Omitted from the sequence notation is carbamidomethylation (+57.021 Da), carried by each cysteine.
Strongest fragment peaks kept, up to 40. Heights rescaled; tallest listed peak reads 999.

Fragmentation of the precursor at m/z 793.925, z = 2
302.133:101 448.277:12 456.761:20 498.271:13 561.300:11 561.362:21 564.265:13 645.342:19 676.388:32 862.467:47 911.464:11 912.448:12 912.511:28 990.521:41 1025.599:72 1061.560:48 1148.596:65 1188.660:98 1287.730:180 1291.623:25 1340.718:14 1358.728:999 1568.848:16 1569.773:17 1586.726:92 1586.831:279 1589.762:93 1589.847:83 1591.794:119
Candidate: EVPLSAQWDISK[+86.0368]K, 0.85; EVPLSAQWDISKK[+86.0368], 0.05
Localization is not certain.
Elemental formula: C72H115N17O23; Cleavages seen: 8 of 12; Source protein: Acetyl-coenzyme A thioesterase (Acot12, Q9DBK0); Stretches of unproven order: E1-V2, P3-L4, S11-K13
Marked peaks under the best match:
302.133 101 ?
448.277 12 y_3
456.761 20 ?
498.271 13 ?
561.300 11 ?
561.362 21 y_4
564.265 13 ?
645.342 19 ?
676.388 32 y_5
862.467 47 y_6
911.464 11 b_8
912.448 12 ?
912.511 28 ?
990.521 41 y_7
1025.599 72 ?
1061.560 48 y_8
1148.596 65 y_9
1188.660 98 ?
1287.730 180 ?
1291.623 25 ?
1340.718 14 y_11-H2O
1358.728 999 y_11
1568.848 16 ?
1569.773 17 ?
1586.726 92 ?
1586.831 279 ?
1589.762 93 ?
1589.847 83 ?
1591.794 119 ?

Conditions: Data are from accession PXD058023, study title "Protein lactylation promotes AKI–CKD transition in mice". Sample species: Mus musculus. Sample details: material: kidney. Protease used: trypsin. Recorded on timsTOF Pro. Fragment m/z values are singly charged equivalents where a charge could be assigned, and as recorded otherwise.